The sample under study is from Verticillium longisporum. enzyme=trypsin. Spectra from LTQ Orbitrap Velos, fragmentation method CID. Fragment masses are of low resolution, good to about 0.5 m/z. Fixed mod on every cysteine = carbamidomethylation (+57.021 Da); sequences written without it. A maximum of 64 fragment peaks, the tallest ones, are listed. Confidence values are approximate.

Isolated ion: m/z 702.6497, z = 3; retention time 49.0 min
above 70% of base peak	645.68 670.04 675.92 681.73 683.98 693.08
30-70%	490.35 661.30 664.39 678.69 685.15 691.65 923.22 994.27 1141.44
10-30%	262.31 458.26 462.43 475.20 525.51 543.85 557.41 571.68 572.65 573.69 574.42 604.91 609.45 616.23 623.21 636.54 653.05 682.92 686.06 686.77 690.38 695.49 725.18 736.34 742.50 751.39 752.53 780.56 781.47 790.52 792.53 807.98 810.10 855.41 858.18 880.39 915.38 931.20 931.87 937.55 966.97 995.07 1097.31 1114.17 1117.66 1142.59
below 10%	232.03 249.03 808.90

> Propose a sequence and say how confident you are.
NM(ox)DLHDFLSHEDLGSFGR
Estimated probability: 0.99
Next best: none found

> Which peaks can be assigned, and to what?
490.35 (b4), 923.22 (y16 2+), 678.69 (b11 2+), 262.31 (b2 or y5 2+), 751.39 (y7), 880.39 (y8), 636.54 (y6), 609.45 (y11 2+ or b5-H2O), 742.50 (b6), 792.53 (b13 2+), 604.91 (b10-H2O 2+), 752.53 (y7 isotope)